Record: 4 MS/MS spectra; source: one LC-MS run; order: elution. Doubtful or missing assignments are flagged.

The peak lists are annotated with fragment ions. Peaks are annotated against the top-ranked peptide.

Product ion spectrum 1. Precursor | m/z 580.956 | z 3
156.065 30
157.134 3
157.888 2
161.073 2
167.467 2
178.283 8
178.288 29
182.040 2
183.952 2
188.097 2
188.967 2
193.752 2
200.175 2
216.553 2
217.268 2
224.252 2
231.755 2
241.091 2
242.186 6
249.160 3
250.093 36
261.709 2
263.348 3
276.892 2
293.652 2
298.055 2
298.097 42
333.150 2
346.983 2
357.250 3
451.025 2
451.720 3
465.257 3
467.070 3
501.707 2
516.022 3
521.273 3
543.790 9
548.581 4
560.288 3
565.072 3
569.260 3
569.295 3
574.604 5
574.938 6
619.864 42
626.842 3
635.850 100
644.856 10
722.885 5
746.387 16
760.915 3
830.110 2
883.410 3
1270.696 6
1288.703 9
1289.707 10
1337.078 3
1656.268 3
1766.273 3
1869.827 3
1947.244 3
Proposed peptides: no peptide assigned
Precursor neutral mass: 1739.846 Da

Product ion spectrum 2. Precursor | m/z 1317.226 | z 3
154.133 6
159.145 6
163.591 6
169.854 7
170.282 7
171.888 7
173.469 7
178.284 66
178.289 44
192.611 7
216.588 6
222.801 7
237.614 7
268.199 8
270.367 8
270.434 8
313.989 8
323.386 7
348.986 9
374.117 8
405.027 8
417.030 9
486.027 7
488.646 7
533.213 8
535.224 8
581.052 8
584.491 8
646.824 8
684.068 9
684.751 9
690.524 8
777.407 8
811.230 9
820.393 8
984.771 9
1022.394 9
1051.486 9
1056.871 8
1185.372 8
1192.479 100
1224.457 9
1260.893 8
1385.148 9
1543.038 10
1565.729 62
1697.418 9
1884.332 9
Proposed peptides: unknown
Precursor neutral mass: 3948.656 Da

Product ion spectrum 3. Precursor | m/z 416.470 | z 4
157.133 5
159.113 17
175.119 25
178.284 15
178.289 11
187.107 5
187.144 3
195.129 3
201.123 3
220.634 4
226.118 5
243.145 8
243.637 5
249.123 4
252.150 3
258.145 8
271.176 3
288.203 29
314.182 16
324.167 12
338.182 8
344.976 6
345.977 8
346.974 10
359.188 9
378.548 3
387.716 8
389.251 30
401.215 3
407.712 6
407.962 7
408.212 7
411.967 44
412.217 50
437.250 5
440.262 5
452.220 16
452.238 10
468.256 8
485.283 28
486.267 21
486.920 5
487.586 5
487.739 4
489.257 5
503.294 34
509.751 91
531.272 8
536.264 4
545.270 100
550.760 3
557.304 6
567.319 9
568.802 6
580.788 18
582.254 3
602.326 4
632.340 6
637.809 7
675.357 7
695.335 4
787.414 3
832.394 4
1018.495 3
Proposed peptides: not identified
Precursor neutral mass: 1661.851 Da

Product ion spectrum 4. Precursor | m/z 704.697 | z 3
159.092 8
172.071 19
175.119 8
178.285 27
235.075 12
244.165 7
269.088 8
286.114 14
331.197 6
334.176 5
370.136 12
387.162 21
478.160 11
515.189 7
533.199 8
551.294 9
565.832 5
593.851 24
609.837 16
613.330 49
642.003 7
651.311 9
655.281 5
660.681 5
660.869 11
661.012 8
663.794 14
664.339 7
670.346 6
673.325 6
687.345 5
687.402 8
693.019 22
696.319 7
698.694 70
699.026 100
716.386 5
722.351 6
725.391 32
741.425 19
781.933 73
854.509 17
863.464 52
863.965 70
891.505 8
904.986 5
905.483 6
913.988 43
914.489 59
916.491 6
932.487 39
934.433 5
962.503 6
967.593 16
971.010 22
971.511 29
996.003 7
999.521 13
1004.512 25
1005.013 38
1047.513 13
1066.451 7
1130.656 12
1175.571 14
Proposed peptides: no peptide assigned
Precursor neutral mass: 2111.069 Da

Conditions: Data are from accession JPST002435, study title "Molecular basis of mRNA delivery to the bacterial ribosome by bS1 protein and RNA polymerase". Species of origin: Escherichia coli. Experimental condition: fraction: peptide SEC fraction 11. Cleavage enzyme: trypsin. The instrument in this experiment was Orbitrap Fusion Lumos.